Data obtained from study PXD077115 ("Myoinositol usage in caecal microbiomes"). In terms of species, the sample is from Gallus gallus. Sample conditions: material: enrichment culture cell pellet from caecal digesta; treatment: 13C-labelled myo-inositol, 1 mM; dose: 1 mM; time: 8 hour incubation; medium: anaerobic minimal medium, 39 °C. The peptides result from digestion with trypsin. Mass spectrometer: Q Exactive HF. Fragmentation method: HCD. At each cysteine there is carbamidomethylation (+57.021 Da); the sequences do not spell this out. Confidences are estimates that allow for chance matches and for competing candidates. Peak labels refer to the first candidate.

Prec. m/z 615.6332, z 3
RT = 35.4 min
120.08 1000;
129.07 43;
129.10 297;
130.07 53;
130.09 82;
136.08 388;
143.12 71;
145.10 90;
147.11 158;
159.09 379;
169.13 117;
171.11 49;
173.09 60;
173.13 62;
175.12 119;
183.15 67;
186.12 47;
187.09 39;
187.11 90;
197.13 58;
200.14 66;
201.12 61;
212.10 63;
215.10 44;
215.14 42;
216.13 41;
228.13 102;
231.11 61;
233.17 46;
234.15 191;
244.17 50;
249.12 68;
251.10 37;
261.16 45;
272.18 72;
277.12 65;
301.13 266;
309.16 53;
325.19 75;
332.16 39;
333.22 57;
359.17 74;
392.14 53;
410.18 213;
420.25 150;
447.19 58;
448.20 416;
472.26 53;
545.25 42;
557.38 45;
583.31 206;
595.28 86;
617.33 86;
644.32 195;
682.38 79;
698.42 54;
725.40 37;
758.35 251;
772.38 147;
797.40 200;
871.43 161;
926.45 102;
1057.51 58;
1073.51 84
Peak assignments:
- y1 +K, 147.11
- y2 +S, 234.15
- y3 +V, 333.22
- y4 +S, 420.25
- y5 +Y, 583.31
- y6 +V, 682.38
- y7 +D, 797.40
- y8 +E, 926.45
- y9 +F, 1073.51
- b2 +YH, 301.13
- b3 +F, 448.20
- b4 +P, 545.25
- b5 +V, 644.32
- b6 +Q, 772.38
- y1-H2O, 129.10
- y1-NH3, 130.09
- y2-H2O, 216.13
- internal-PV-CO, 169.13
- internal-SV, 187.11
- internal-PV, 197.13
- internal-VQ-CO, 200.14
- internal-DV, 215.10
- internal-VQ, 228.13
- internal-FE-CO, 249.12
- internal-YS, 251.10
- internal-FE, 277.12
- internal-PVQ, 325.19
- internal-FED, 392.14
- internal-FPVQ, 472.26
- immonium F, 120.08
- immonium Y, 136.08
Interpretation: YHFPVQFEDVYSVSK
Est. probability: 99%
Close rivals: none
Modified residues: none
Monoisotopic mass: 1843.8781 Da
Bond coverage: 13 of 14
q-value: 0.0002
Protein match: Arylacetamide deacetylase (AADAC, A0A8V0X9N3)
Residues the ladder does not order: Y1-H2